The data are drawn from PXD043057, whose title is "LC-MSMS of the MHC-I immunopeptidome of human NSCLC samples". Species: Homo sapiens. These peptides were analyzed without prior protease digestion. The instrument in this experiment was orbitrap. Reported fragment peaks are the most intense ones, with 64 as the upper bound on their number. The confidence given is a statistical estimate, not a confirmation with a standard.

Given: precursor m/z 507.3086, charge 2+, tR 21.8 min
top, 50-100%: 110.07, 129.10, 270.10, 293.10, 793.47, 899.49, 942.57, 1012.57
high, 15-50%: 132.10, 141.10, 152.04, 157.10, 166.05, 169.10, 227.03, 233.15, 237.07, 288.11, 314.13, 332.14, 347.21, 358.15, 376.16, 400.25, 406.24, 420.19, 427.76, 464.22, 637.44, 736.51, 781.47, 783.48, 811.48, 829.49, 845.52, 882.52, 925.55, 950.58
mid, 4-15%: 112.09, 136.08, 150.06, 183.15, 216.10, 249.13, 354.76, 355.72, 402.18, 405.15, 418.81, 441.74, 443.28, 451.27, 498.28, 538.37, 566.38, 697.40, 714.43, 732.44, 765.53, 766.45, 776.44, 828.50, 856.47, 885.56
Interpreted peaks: {"112.09": "R-NH3 immonium", "132.10": "y1", "141.10": "a2", "169.10": "b2", "233.15": "y2", "566.38": "b5", "714.43": "y6-H2O", "732.44": "y6", "781.47": "b7", "828.50": "y7-NH3", "845.52": "y7", "882.52": "b8", "925.55": "y8-NH3", "942.57": "y8"}
Peptide call: APLRKTNTL
Estimated confidence: 0.99
Calculated mass: 1012.6029 Da | Error: -0.3 ppm | Bond coverage: 6 of 8 | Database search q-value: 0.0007 | From protein: Mastermind-like protein 2 (MAML2, Q8IZL2) | Position in protein: 238-246 | Taxon: Homo sapiens